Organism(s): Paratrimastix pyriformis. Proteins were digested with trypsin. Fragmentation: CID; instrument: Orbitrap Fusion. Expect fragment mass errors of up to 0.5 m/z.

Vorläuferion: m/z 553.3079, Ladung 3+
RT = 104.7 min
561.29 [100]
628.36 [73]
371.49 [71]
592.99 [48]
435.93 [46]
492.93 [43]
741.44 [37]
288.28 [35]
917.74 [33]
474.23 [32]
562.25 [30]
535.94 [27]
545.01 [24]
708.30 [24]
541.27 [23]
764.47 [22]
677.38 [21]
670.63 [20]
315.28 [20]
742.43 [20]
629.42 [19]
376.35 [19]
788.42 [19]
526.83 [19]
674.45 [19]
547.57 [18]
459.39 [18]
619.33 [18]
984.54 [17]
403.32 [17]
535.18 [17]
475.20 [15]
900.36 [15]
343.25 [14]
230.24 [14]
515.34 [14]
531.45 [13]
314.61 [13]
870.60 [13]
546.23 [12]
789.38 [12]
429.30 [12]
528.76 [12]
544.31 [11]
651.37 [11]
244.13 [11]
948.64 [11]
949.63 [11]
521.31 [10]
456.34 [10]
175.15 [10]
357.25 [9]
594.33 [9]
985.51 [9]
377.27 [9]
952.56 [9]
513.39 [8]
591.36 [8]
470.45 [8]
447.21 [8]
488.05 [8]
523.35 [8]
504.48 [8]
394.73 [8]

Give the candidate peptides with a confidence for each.
(tmt)-AGAQAIENISADLR (high)

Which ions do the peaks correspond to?
175.15: y1, 288.28: y2, 394.73: y7²⁺, 403.32: y3, 429.30: b3, 435.93: b7²⁺, 459.39: y8²⁺, 474.23: y4, 492.93: b8²⁺, 544.31: y5-NH3, 547.57: parent-H2O³⁺, 561.29: y5, 562.25: y5+i, 592.99: b10²⁺, 628.36: b5 or b11²⁺, 674.45: y6, 741.44: b6, 788.42: y7, 789.38: y7+i, 984.54: b8, 985.51: b8+i

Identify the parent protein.
RNA 3'-terminal-phosphate cyclase (ATP) (PAPYR_402, A0ABQ8UYE8), residues 274 to 287.